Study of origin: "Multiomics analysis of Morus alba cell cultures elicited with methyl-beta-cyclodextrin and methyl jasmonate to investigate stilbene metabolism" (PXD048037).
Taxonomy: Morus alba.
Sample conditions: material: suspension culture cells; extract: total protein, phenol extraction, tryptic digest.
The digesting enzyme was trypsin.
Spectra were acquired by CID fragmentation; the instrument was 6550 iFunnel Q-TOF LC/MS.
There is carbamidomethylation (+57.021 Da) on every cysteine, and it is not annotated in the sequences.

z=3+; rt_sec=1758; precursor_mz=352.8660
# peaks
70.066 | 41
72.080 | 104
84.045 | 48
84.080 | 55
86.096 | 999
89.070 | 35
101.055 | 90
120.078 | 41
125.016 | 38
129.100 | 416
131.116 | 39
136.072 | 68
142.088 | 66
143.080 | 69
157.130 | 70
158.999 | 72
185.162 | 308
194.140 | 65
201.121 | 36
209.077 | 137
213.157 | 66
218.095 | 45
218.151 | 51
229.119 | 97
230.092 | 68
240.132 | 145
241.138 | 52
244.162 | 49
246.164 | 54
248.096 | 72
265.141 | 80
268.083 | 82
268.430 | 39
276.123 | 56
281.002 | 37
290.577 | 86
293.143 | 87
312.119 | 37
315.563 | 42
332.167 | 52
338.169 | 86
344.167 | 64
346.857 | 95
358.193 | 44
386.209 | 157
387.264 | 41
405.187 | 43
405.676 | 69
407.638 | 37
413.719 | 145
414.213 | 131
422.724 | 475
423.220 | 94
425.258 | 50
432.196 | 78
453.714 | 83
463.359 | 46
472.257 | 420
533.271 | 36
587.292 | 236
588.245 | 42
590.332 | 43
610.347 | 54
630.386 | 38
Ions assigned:
587.292 y4
358.193 y5^2
422.724 y6^2
472.257 y7^2
213.157 b2
413.719 y6-H2O^2
414.213 y6-NH3^2
185.162 a2
346.857 precursor-H2O^3
201.121 int VE-CO
229.119 int VE
70.066 imm. P
72.080 imm. V
84.045 imm. E-H2O
84.080 imm. K-NH3
86.096 imm. L/I
Assignment: IVEKPWER
Conf.: 80%
Also possible: something unlisted 20%
Measured neutral mass: 1055.576 Da